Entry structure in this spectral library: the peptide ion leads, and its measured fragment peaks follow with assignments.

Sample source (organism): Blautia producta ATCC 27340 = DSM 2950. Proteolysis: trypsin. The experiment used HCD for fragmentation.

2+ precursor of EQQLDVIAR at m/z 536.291
101.070	22	imm. Q
102.054	17	a1
110.071	6	?
112.111	15	?
129.065	39	?
129.101	5	?
147.075	18	?
157.096	6	?
169.096	5	?
175.118	26	y1
181.132	7	?
195.075	5	?
197.127	7	?
199.143	25	?
201.122	6	?
205.111	4	?
209.126	23	?
212.101	14	?
222.087	6	?
223.070	7	?
225.121	9	?
227.137	17	?
229.129	5	y2-NH3
240.096	62	b2-H2O
241.079	7	b2-NH3
243.131	5	?
246.154	23	y2
257.122	10	QQ internal
258.106	14	b2
268.163	6	?
296.158	17	?
314.167	4	?
328.183	5	LDV internal
340.155	7	?
351.127	12	?
357.175	5	QLD internal
359.237	34	y3
368.153	42	b3-H2O
379.706	18	?
386.164	5	b3
398.735	17	y7-H2O++
411.222	5	?
419.189	8	?
436.219	5	?
458.305	54	y4
461.738	9	?
461.803	4	?
482.760	6	?
489.275	8	?
518.275	4	?
556.303	6	y5-NH3
573.331	100	y5
590.319	17	?
596.265	5	b5-H2O
661.359	21	?
686.304	6	?
686.414	67	y6
758.410	83	?
796.463	14	y7-H2O
797.451	19	y7-NH3
814.474	76	y7
845.440	49	?
932.477	4	?
1048.893	5	?
Estimated confidence: 0.99

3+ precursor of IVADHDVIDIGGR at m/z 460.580
101.071	7	?
102.054	19	?
102.091	22	?
110.071	23	imm. H
113.071	6	?
116.071	8	?
120.080	26	?
123.116	6	?
129.102	70	?
130.050	7	?
130.086	13	?
136.075	18	?
147.112	29	?
155.117	6	?
157.132	26	?
173.128	74	?
175.118	10	y1
185.128	14	?
185.164	20	a2
186.087	7	?
201.122	52	?
209.091	7	?
213.086	8	?
226.118	27	?
229.153	26	?
241.082	11	?
243.146	12	?
244.128	24	?
249.159	8	?
253.093	6	?
258.144	9	?
259.093	10	?
260.094	11	?
261.154	100	?
276.154	6	?
289.161	11	y3
297.155	13	?
313.150	15	?
315.131	9	?
315.166	10	?
330.172	12	?
331.165	22	?
348.186	62	?
358.172	10	?
365.192	8	?
402.243	24	y4
426.237	13	?
439.159	12	?
443.260	55	?
491.262	11	y9++
494.238	11	?
517.271	22	y5
538.224	12	?
548.774	6	y10++
584.291	9	y11++
622.293	26	?
630.356	13	y6
633.826	6	y12++
651.313	9	b6
729.423	12	y7
735.375	44	?
750.382	7	b7
791.437	7	?
844.444	16	y8
Estimated confidence: 0.99

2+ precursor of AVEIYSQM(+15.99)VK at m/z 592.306
101.071	31	imm. Q
102.055	27	imm. E
110.071	26	?
120.080	44	?
128.106	14	?
129.102	74	y1-H2O
130.050	16	?
130.086	14	y1-NH3
133.060	11	?
136.075	40	imm. Y
141.278	11	?
143.118	100	a2
147.076	20	?
147.112	30	y1
148.060	16	?
156.077	12	?
171.112	96	b2
173.128	74	?
175.118	14	?
177.100	11	?
197.129	13	?
199.070	11	?
201.123	62	?
215.138	41	?
217.081	12	?
217.117	18	?
226.155	19	?
229.117	18	?
230.114	11	?
231.097	12	?
234.146	12	?
241.081	15	?
243.132	28	?
244.129	15	?
244.165	41	?
300.154	43	b3
314.170	18	?
317.128	13	?
349.173	13	?
355.071	13	?
373.121	11	?
393.218	12	y3
417.176	27	?
542.755	12	?
544.307	21	y5-CH4SO
561.259	12	?
608.301	45	y5
609.312	15	?
707.366	48	y6-CH4SO
715.313	11	?
759.165	13	?
771.365	69	y6
796.412	13	?
820.446	26	?
821.467	18	?
867.452	17	?
869.542	19	?
884.459	20	y7
937.531	11	?
949.492	39	y8-CH4SO
980.434	21	?
982.424	16	?
998.544	12	?
1013.491	26	y8
Estimated confidence: 0.99

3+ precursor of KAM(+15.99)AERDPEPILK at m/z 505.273
101.107	5	a1
102.055	7	imm. E
110.071	6	?
129.102	63	y1-H2O
130.050	15	?
130.086	31	y1-NH3
136.075	10	?
141.103	5	?
147.113	42	y1
155.117	7	?
175.119	12	?
183.114	19	b2-NH3
183.149	9	?
200.140	8	b2
211.108	9	?
228.134	21	?
240.134	5	?
241.078	7	?
244.166	7	?
249.094	6	?
260.198	19	y2
338.183	6	?
345.223	5	?
369.183	5	?
377.696	5	?
409.220	24	?
409.696	6	b7++
418.994	12	?
460.252	7	?
470.330	10	y4
478.265	13	?
499.596	25	prec-NH3+++
514.229	11	b9-NH3++
522.741	24	b9++
538.263	43	?
561.300	6	?
562.757	7	b10-NH3++
571.269	37	b10++
596.309	6	?
613.812	18	?
625.840	8	?
627.811	17	b11++
649.302	6	?
661.368	18	?
661.855	9	?
667.305	32	?
672.330	7	?
684.352	6	b12++
693.355	17	y12++
696.422	8	y6
724.351	5	?
759.597	5	?
768.387	11	?
782.332	90	?
818.373	6	b7
845.334	5	?
861.334	6	?
878.365	7	?
879.345	29	?
896.372	100	?
907.348	9	?
968.477	17	?
1044.474	7	b9
1126.521	6	?
Estimated confidence: 0.99